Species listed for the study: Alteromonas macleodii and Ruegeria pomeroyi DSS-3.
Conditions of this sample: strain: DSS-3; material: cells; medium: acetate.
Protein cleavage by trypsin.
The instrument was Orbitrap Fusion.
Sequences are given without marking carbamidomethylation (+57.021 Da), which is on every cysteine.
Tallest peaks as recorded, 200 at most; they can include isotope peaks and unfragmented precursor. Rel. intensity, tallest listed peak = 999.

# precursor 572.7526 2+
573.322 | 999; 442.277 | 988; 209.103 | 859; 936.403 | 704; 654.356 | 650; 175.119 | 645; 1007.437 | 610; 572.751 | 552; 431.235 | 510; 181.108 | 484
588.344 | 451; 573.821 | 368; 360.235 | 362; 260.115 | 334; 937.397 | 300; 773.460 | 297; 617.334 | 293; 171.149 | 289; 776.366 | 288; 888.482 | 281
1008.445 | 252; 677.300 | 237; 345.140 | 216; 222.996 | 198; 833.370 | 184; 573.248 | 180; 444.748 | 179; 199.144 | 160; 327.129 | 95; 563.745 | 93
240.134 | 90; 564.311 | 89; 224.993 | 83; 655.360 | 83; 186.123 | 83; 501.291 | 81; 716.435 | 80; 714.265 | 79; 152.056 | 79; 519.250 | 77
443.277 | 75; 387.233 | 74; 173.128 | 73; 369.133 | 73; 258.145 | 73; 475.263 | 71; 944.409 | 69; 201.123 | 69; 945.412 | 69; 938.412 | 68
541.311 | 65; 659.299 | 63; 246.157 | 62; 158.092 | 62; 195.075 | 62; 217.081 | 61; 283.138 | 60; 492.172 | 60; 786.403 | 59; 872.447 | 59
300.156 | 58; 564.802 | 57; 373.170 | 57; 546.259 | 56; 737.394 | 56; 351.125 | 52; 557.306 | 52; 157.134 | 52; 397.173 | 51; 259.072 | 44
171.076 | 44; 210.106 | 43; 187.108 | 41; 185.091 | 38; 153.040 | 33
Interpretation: HACVMDAAGGR - 0.99
Calculated mass: 1143.4913 Da | Precursor mass error: -0.6 ppm | Explained intensity: 39% | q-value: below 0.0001 | Protein: Gamma-glutamyltranspeptidase, putative (SPO0866, Q5LV36) | Location: 233-243 | Precursor neutral mass: 1143.491 Da
Assignments:
- y(1)+ +R, 175.119
- y(5)+, 431.235
- y(6)+ +D, 546.259
- y(7)+ +M, 677.300
- y(8)+ +V, 776.366
- y(9)+ +C, 936.403
- y(10)+ +A, 1007.437
- b(2)+ +HA, 209.103
- b(3)+ +C, 369.133
- b(6)+ +VMD, 714.265
- y(1)-NH3+, 158.092
- y(7)-H2O+, 659.299
- b(3)-H2O+, 351.125
- a(2)+, 181.108
- precursor-H2O++, 563.745
- precursor++, 572.751
- b(2)+ iso1, 210.106
- precursor++ iso1, 573.248
- y(10)+ iso1, 1008.445
Likely interfering peptide: SGLDGKLDGKR, 2+, precursor 573.32. Ions: b(3)+ 258.145, y(3)+ 360.235, b(4)+ 373.170, y(4)+ 475.263, y(5)+ 588.344, y(6)+ 716.435, y(7)+ 773.460, y(8)+ 888.482